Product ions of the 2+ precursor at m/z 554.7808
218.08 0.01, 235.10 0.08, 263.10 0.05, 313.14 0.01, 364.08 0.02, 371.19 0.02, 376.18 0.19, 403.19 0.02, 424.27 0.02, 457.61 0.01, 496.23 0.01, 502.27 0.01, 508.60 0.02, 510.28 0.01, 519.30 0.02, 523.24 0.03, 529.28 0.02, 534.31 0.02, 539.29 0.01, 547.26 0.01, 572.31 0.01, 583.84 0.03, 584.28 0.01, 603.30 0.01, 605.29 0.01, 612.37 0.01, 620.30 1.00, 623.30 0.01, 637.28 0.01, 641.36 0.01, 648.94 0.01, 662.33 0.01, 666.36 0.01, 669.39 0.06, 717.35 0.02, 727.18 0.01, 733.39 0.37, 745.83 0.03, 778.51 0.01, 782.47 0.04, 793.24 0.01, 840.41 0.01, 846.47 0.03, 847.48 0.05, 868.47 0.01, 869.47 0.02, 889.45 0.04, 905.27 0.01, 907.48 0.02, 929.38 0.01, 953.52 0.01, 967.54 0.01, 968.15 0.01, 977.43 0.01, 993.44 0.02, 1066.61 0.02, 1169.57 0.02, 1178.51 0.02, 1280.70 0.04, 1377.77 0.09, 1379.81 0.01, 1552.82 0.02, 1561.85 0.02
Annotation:
235.10	a2
376.18	b3
620.30	y6
669.39	y7-CH4SO
733.39	y7
782.47	y8-CH4SO
846.47	y8
Peptide: DFLLPSAAM(ox)K, medium
Measured neutral mass: 1107.547 Da
Likely co-fragmented peptide: VPSPDVVVGGHVVPFR (3+, m/z 554.31): y9 967.54, y10 1066.61, y13 1377.77, y15 1561.85

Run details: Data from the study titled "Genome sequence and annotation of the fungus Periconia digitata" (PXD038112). Sample: Periconia digitata. Conditions of this sample: strain: Y3 (CNCM I-4278); material: mycelium. Protease: trypsin. The mass spectrometer used for acquisition was timsTOF Pro.